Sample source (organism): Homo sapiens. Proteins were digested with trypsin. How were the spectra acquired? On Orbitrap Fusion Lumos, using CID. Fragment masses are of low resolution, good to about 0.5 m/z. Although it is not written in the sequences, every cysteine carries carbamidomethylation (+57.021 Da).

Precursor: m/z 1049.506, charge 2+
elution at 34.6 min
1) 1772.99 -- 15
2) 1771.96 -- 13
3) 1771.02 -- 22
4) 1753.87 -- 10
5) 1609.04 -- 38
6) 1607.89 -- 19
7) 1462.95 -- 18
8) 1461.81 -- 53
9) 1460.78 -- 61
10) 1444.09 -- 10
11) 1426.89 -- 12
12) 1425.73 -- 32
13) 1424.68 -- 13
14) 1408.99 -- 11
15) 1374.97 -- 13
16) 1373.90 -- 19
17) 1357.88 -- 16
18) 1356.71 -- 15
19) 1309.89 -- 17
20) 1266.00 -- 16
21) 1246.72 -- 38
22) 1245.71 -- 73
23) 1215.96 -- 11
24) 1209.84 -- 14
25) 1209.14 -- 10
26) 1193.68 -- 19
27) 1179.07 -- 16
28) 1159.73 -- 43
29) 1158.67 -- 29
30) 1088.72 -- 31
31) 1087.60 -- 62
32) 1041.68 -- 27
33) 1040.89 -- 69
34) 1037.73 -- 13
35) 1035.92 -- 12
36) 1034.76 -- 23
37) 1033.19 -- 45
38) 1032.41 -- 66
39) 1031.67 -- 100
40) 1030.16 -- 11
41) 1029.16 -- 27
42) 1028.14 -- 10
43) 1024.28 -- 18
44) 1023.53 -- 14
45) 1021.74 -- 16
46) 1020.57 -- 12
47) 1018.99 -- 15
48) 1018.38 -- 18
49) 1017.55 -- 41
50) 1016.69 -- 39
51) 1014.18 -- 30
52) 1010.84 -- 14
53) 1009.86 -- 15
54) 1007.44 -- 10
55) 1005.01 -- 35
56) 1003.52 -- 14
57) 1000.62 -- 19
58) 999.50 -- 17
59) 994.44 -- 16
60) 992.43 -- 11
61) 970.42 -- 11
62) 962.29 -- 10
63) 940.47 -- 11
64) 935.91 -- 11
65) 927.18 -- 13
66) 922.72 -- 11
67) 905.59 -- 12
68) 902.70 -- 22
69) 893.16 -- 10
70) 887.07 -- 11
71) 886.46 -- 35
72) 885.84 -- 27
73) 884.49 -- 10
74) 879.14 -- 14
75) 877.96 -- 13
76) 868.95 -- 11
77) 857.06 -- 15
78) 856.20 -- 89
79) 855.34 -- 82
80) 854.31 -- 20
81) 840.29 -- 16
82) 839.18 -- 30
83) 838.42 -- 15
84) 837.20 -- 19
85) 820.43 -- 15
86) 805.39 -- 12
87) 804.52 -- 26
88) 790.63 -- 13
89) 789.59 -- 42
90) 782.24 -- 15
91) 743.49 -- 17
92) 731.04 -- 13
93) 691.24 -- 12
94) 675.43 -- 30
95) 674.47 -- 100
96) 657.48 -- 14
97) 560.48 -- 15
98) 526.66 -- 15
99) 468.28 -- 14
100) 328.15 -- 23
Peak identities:
m/z 560.48: y4
m/z 674.47: y5 +N
m/z 789.59: y6 +D
m/z 902.70: y7 +L
m/z 1016.69: y8 +N
m/z 1087.60: y9 +A
m/z 1158.67: y10 +A
m/z 1245.71: y11 +S
m/z 1373.90: y12 +Q
m/z 1460.78: y13 +S
m/z 731.04: y13++
m/z 1607.89: y14 +F
m/z 804.52: y14++
m/z 1771.02: y15 +Y
m/z 328.15: b3 +NNV
m/z 940.47: b8
m/z 1424.68: b13
m/z 884.49: y7-H2O
m/z 1356.71: y12-NH3
m/z 1753.87: y15-NH3
m/z 994.44: b9-NH3
m/z 1040.89: parent-H2O++
m/z 675.43: y5 13C
m/z 790.63: y6 13C
m/z 1088.72: y9 13C
m/z 1246.72: y11 13C
m/z 1374.97: y12 13C
m/z 1461.81: y13 13C
m/z 1771.96: y15 13C
Sequence: NNVYFSQSAANLDNAWKR - 99%
PTMs: none | Elemental formula: C92H136N28O29 | Monoisotopic mass: 2097.0028 Da | Matched intensity: 37% | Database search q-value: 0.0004 | Protein match: ATPase family AAA domain-containing protein 5 (ATAD5, Q96QE3) | Location: 1754-1771 | Residues whose order the peaks leave open: N1-V3, A15-R18